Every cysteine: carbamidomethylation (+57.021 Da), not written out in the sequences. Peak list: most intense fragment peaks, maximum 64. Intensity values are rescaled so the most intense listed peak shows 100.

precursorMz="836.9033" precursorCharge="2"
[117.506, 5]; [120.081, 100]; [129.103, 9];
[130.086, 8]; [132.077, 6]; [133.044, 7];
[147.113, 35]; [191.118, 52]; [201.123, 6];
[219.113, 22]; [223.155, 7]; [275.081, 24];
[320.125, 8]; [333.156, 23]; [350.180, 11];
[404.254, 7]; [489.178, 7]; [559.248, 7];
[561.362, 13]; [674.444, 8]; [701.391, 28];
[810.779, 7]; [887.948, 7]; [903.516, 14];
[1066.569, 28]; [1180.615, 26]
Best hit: FANCNYNDISTLLK, 99%
Modifications: only the fixed ones; Chemical formula: C73H113N19O24S; Theoretical neutral mass: 1671.7927 Da; Cleavages seen: 8 of 13; Neutral mass: 1671.792 Da
Ion assignments: y1 147.11 | y5 561.36 | y6 674.44 | y8 903.52 | y9 1066.57 | y10 1180.62 | b2 219.11 | b3 333.16 | y1-H2O 129.10 | y1-NH3 130.09 | a2 191.12 | internal IS 201.12 | internal NC 275.08 | imm(F) 120.08 | imm(C(cam)) 133.04

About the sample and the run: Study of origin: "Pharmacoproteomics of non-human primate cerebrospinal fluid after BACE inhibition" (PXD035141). Sample source (organism): Macaca mulatta. Sample details: material: cerebrospinal fluid. The digest was prepared with trypsin. Run on Q Exactive, fragmented with HCD.